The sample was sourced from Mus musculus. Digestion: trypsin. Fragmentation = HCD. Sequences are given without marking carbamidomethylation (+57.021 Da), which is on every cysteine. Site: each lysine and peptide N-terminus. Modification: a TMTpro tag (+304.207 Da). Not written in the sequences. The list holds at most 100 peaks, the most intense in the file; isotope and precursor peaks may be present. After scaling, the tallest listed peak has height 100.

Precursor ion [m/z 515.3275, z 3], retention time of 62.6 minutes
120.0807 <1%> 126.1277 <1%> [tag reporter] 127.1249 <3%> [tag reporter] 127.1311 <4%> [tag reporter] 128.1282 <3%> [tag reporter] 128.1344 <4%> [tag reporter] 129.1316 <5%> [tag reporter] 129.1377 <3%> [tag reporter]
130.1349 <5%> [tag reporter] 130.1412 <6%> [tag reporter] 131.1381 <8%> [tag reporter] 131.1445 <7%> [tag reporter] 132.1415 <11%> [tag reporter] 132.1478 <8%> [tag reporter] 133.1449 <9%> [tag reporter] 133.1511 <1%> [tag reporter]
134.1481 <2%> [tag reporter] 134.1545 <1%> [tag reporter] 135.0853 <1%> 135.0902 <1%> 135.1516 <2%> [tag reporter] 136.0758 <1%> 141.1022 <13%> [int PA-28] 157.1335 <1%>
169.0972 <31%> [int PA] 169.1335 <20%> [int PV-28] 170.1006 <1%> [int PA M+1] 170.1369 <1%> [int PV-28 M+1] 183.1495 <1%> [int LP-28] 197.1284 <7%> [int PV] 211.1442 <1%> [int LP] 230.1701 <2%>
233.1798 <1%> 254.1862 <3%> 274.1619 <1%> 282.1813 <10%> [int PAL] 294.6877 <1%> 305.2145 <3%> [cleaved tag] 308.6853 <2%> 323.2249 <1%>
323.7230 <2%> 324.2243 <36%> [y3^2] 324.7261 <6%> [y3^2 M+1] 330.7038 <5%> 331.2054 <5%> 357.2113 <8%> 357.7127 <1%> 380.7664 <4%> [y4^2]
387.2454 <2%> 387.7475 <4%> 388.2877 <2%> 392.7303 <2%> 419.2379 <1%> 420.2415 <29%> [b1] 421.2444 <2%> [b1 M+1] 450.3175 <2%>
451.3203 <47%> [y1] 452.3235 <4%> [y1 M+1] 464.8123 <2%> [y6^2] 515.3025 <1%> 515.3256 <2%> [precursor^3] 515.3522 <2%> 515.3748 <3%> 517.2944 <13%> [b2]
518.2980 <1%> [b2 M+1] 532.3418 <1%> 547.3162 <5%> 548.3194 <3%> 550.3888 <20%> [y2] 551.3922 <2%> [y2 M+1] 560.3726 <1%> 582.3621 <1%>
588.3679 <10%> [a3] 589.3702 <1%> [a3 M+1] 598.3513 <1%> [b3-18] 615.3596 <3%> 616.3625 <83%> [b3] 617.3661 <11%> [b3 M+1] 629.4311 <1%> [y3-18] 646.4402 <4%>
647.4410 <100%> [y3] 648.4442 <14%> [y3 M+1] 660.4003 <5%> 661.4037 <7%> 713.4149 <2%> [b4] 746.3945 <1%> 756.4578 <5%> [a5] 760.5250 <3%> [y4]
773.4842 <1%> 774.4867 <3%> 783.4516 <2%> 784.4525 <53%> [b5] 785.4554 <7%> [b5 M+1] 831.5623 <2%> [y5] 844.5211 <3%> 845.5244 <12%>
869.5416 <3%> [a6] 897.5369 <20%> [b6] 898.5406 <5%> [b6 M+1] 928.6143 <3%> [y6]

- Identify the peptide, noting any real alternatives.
  DPVPALPVK (prob. 0.99)

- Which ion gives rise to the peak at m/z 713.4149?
  Ion b4 is the peak at m/z 713.4149: the first 4 residues (DPVP), charge 1+.